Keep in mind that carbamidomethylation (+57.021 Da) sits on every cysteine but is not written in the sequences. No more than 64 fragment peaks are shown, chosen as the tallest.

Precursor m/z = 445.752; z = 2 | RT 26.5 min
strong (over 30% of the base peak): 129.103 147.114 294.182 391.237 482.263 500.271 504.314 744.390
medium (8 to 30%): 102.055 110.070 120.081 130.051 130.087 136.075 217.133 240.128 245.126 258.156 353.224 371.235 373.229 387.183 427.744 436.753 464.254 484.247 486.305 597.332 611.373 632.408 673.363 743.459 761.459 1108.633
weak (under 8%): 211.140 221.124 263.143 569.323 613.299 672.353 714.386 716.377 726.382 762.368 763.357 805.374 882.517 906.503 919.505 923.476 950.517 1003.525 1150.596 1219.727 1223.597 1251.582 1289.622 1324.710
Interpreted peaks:
147.114 y(1)
294.182 y(2)
391.237 y(3)
504.314 y(4)
632.408 y(5)
761.459 y(6)
130.051 b(1)
387.183 b(3)
500.271 b(4)
597.332 b(5)
744.390 b(6)
129.103 y(1)-18
130.087 y(1)-17
486.305 y(4)-18
743.459 y(6)-18
482.263 b(4)-18
726.382 b(6)-18
102.055 a(1)
436.753 precursor-18(2+)
120.081 immonium F
Possible identities:
* (+42.01)-SEKLPFK (99%)
Mods: acetylation on the N-terminus | Molecular formula: C42H67N9O12 | Intensity explained: 66% | Precursor neutral mass: 889.489 Da | Stretches of unproven order: none

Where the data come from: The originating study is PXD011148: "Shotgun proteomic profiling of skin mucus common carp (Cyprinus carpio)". Sample: Cyprinus carpio. Sample details: material: skin mucus; treatment: Ichthyophthirius multifiliis exposure by cohabitation; time: 1 day post-exposure; group: exposed 1 day. Digested with trypsin. The instrument was TripleTOF 5600.